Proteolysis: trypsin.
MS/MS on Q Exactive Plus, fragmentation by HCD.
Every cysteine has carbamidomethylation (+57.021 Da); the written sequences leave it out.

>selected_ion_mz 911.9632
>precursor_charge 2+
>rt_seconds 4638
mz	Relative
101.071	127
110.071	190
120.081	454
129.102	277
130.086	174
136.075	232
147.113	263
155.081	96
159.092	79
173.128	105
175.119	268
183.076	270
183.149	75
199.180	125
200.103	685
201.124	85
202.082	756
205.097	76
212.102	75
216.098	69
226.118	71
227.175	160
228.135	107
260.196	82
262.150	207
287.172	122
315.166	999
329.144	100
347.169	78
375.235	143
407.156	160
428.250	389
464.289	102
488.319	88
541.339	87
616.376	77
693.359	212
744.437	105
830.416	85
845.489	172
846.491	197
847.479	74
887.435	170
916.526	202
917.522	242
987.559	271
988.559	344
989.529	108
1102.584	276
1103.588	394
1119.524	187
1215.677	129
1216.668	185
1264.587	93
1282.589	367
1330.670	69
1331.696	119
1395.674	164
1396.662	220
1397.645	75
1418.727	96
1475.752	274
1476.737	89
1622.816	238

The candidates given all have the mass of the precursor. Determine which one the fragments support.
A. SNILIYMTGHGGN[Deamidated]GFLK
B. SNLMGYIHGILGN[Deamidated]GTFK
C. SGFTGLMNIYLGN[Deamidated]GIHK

Answer A: SNILIYMTGHGGN[Deamidated]GFLK.

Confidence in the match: 90%
Peaks accounted for: 315.166 b3+, 202.082 b2+, 120.081 Imm-F, 428.250 b4+, 1282.589 y12+, 129.102 y1-H2O+, 147.113 y1+, 136.075 Imm-Y, 693.359 y7+, 110.071 Imm-H, 1119.524 y11+, 130.086 y1-NH3+, 887.435 y9+, 1395.674 y13+, 227.175 internal IL, 199.180 internal IL-CO, 287.172 a3+, 228.135 internal NI, 464.289 y4+, 1264.587 y12-H2O+, 541.339 b5+, 830.416 y8+, 260.196 y2+, 205.097 internal GF